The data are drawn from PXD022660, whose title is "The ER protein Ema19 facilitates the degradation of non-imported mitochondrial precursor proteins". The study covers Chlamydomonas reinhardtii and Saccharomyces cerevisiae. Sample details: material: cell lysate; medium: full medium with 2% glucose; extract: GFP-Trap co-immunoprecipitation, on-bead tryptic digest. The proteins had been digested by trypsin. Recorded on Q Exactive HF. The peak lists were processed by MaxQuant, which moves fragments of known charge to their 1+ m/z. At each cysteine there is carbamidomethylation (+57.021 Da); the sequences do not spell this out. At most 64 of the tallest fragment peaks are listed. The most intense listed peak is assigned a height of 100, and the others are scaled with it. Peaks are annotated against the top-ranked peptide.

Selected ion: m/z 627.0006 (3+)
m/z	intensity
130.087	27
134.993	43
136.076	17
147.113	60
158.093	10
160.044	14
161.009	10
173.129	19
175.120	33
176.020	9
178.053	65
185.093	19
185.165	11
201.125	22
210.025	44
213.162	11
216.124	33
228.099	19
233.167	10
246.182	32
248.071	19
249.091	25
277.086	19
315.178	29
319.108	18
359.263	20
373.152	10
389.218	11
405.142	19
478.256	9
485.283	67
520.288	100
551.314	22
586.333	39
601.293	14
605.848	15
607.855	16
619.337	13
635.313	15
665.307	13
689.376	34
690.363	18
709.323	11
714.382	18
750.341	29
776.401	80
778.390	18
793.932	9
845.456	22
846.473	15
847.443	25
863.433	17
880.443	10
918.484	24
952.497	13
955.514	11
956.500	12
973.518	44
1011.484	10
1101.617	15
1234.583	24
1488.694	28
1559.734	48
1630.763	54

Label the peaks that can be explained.
y1-NH3 130.087
y1 147.113
y2 246.182
a2 249.091
b2 277.086
y3 359.263
int QFL 389.218
b3 405.142
y8-H2O^2+ 478.256
y9^2+ 551.314
y10^2+ 607.855
b5 665.307
b6-CH4SO 714.382
b6 778.390
y7 845.456
y8-H2O 955.514
y8-NH3 956.500
y8 973.518
y9 1101.617

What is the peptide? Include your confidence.
1) M[+15.9949]EQFLLKQEEEVLVK | 99%

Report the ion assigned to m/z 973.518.
Peak m/z 973.518 -> y8: the last 8 residues (QEEEVLVK), charge 1+.

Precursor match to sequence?
Theoretical m/z = 627.0009, thus error = -0.5 ppm.